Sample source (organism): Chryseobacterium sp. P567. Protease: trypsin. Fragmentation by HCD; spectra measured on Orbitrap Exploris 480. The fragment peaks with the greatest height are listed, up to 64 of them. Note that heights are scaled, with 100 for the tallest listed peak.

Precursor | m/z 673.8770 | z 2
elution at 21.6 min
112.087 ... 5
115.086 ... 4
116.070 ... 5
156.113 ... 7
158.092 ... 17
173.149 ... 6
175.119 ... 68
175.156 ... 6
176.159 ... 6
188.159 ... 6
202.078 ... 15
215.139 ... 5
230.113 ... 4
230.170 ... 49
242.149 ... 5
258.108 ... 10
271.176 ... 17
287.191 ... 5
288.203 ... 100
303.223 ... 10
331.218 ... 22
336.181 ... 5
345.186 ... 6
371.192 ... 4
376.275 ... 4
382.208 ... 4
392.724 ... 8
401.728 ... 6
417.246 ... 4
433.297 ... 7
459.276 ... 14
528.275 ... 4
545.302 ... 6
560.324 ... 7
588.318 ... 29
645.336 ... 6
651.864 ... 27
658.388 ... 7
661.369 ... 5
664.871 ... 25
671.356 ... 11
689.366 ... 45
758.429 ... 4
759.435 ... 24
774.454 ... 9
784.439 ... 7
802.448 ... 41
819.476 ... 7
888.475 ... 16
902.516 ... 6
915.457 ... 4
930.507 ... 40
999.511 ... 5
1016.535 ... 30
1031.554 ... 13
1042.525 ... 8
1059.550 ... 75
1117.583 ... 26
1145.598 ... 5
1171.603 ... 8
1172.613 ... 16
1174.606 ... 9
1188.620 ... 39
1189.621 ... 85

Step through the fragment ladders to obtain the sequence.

Precursor record: m/z 673.8770 | charge 2+ | neutral mass 1345.739 Da.

y ladder, starting at 19.018 for water plus a proton, read from the C-terminus:
y1 175.119: +156.101 = R
y2 288.203: +113.084 = L/I
y3 417.246: +129.043 = E
y4 545.302: +128.056 = Q
y5 658.388: +113.086 = L/I
y6 759.435: +101.047 = T
y7 888.475: +129.040 = E
y8 1016.535: +128.060 = Q
Spacing between the final y ion and MH+: 330.21 = T with the terminal +229.16

Start at 1.007 (a proton) and follow the b series from the N-terminus:
b1 331.218: +330.211 = T with the terminal +229.16
b2 459.276: +128.058 = Q
b3 588.318: +129.042 = E
b4 689.366: +101.048 = T
b5 802.448: +113.082 = L/I
b6 930.507: +128.059 = Q
b7 1059.550: +129.043 = E
Delta (MH+ - H2O - last b): 269.19 = possibly L/I + R (order not shown)

Spectrum assigned to [+229.1629]-TQETLQEIR (calc. 1345.740 Da). The masses do not tell L from I, so that choice is not read from the ladders.

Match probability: 99%
Marked peaks:
ion	m/z
y(1)	175.119
y(2)	288.203
y(3)	417.246
y(4)	545.302
y(5)	658.388
y(6)	759.435
y(7)	888.475
y(8)	1016.535
b(1)	331.218
b(2)	459.276
b(3)	588.318
b(4)	689.366
b(5)	802.448
b(6)	930.507
b(7)	1059.550
y(1)-17	158.092
y(2)-17	271.176
y(4)-17	528.275
y(8)-17	999.511
b(4)-18	671.356
b(5)-18	784.439
b(7)-17	1042.525
a(1)	303.223
a(3)	560.324
a(4)	661.369
a(5)	774.454
a(6)	902.516
a(7)	1031.554
parent-18^2	664.871
internal TL	215.139
internal QE-28	230.113
internal LQ	242.149
internal QE	258.108
internal LQE	371.192
immonium R-17	112.087
whole tag	230.170